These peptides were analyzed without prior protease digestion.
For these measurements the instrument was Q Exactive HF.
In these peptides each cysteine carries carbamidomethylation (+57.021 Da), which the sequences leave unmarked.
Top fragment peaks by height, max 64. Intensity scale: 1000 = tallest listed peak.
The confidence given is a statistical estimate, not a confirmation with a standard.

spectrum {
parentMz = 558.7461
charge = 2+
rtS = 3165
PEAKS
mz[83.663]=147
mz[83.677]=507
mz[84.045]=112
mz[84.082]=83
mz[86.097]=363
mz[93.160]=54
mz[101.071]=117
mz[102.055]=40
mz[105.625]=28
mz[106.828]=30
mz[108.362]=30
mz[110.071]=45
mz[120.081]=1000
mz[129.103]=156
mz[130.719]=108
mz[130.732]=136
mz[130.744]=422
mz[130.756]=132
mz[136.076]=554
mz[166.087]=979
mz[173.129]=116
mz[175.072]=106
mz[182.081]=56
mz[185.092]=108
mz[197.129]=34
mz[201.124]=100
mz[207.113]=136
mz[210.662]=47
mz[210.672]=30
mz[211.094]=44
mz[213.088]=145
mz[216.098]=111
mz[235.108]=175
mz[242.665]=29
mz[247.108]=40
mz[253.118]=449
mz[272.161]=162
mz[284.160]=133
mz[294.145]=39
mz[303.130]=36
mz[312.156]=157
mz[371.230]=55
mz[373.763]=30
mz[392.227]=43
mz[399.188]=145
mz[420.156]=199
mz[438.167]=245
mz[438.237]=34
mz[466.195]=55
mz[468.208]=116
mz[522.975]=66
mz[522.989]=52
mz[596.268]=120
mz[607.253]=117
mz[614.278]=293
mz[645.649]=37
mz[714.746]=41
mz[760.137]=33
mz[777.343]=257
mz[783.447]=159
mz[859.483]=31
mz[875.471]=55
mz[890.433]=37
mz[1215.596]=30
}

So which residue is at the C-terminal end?
Phenylalanine (F).

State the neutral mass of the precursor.
1115.478 Da, which is the difference m/z − 1.00728 multiplied by 2.

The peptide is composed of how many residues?
Number of residues: 10.

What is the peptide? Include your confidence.
* DPVSSQYSSF	almost certain

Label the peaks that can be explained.
84.045 → immonium Q-NH3
101.071 → immonium Q
120.081 → immonium F
136.076 → immonium Y
166.087 → y1
175.072 → int. SS
185.092 → a2
197.129 → int. PV
213.088 → b2
216.098 → int. SQ
235.108 → y2-H2O
253.118 → y2
284.160 → a3
294.145 → b3-H2O
303.130 → int. SSQ
312.156 → b3
399.188 → b4
466.195 → int. SSQY
468.208 → b5-H2O
596.268 → b6-H2O
614.278 → b6
777.343 → b7

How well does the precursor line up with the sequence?
The mass error is +0.5 ppm, as the calculated m/z is 558.7458.

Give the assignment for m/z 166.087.
Ion: y1. m/z: 166.087. Corresponds to the last residue (F), charge 1+.